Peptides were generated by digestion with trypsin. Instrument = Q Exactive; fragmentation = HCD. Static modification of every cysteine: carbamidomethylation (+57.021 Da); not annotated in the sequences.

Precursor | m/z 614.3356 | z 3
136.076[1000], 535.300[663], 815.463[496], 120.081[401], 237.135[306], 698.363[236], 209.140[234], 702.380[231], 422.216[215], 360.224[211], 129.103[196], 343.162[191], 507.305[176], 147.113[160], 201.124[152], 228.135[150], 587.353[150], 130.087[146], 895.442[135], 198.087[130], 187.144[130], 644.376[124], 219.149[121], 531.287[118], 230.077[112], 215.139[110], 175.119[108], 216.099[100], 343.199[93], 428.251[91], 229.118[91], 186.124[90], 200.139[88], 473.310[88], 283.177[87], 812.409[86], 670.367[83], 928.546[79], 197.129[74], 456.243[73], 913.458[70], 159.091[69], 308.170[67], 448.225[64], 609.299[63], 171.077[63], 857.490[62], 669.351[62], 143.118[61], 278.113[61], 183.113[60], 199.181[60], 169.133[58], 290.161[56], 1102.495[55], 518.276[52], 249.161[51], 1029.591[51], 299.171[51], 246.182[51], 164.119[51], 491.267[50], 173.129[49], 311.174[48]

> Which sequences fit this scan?
* HVANLYNTILDNINVK | 99%

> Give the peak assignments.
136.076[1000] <imm(Y)>, 535.300[663] <b_5>, 815.463[496] <y_7>, 120.081[401] <?>, 237.135[306] <b_2>, 698.363[236] <b_6>, 209.140[234] <a_2>, 702.380[231] <y_6>, 422.216[215] <b_4>, 360.224[211] <y_3>, 129.103[196] <y_1-H2O>, 343.162[191] <int LDN>, 507.305[176] <a_5>, 147.113[160] <y_1>, 201.124[152] <int LD-CO>, 228.135[150] <int NL>, 587.353[150] <y_5>, 130.087[146] <y_1-NH3>, 895.442[135] <b_8-H2O>, 198.087[130] <int NT-H2O>, 187.144[130] <int TI-CO>, 644.376[124] <?>, 219.149[121] <?>, 531.287[118] <?>, 230.077[112] <int DN>, 215.139[110] <int TI>, 175.119[108] <?>, 216.099[100] <int NT>, 343.199[93] <y_3-NH3>, 428.251[91] <?>, 229.118[91] <int LD>, 186.124[90] <?>, 200.139[88] <int NL-CO>, 473.310[88] <y_4>, 283.177[87] <?>, 812.409[86] <b_7>, 670.367[83] <a_6>, 928.546[79] <y_8>, 197.129[74] <int TI-H2O>, 456.243[73] <int ILDN>, 913.458[70] <b_8>, 159.091[69] <?>, 308.170[67] <b_3>, 448.225[64] <b_8-H2O²⁺>, 609.299[63] <?>, 171.077[63] <?>, 857.490[62] <?>, 669.351[62] <?>, 143.118[61] <?>, 278.113[61] <int YN>, 183.113[60] <?>, 199.181[60] <?>, 169.133[58] <?>, 290.161[56] <b_3-H2O>, 1102.495[55] <?>, 518.276[52] <b_5-NH3>, 249.161[51] <?>, 1029.591[51] <y_9>, 299.171[51] <int ANL>, 246.182[51] <y_2>, 164.119[51] <?>, 491.267[50] <?>, 173.129[49] <?>, 311.174[48] <?>

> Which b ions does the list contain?
b2, b3, b4, b5, b6, b7 and b8.

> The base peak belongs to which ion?
The annotation at m/z 136.076 is imm(Y), which stands for the immonium ion of tyrosine.